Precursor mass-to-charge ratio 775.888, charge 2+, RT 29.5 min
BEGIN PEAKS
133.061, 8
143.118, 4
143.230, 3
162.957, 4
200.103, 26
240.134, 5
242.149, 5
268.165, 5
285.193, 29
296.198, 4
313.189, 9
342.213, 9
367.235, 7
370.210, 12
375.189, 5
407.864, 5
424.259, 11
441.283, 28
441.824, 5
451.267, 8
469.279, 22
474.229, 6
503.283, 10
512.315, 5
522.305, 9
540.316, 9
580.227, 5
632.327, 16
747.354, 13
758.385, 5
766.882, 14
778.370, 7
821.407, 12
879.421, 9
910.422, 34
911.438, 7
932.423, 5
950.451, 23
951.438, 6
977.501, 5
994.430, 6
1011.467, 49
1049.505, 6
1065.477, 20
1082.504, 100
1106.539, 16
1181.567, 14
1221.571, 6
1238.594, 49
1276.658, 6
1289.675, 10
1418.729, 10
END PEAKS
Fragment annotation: y1 +N (133.06), y3 +LE (375.19), y4 +K (503.28), y5 +E (632.33), y6 +D (747.35), y7 +Y (910.42), y8 +T (1011.47), y9 +A (1082.50), y10 +V (1181.57), y11 +G (1238.59), b3 +AAG (200.10), b4 +L (313.19), b5 +G (370.21), b6 +V (469.28), b7 +A (540.32), b13 (1289.68), b14 +E (1418.73), y8-NH3 (994.43), y9-NH3 (1065.48), y11-NH3 (1221.57), b6-H2O (451.27), b7-H2O (522.31), a4 (285.19), a5 (342.21), a6 (441.28), prec-H2O(2+) (766.88), internal AGL (242.15)
Assignment: AAGLGVATYDEKLEN 0.99
Modified residues: none
Elemental formula: C67H107N17O25
Calculated mass: 1549.7624 Da
Matched intensity: 75%
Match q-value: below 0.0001
Organism: Ferrimicrobium acidiphilum
Measured neutral mass: 1549.761 Da
Specificity: one end was not made by the enzyme

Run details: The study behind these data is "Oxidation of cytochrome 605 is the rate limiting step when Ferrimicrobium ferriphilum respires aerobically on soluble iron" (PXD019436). Source organism: Ferrimicrobium acidiphilum DSM 19497. The sample: strain: DSM 19497; material: cells. The protease used was trypsin. The instrument was Orbitrap Fusion, and the fragmentation method was HCD.